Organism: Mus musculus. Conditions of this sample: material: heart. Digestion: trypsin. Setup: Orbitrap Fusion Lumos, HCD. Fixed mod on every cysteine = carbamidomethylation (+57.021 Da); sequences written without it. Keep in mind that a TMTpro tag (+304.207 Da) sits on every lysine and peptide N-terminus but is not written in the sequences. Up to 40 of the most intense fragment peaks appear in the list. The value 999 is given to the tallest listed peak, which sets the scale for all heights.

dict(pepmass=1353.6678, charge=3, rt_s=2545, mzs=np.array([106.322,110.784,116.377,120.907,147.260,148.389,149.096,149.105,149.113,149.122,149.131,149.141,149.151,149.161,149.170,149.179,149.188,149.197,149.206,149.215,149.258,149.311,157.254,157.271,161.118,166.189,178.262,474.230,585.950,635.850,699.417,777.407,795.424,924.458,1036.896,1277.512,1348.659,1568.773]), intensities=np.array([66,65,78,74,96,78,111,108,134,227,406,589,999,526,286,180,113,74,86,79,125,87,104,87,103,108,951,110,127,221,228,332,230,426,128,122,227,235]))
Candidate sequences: {"SSSTQEPSQQPASSGASPLSASEGPESPGSSRPSVAGLR": "tentative, 60%"}
Measured neutral mass: 4057.982 Da
Peak identities: 635.850: y13++, 699.417: y7, 777.407: y16++, 795.424: b5, 924.458: b6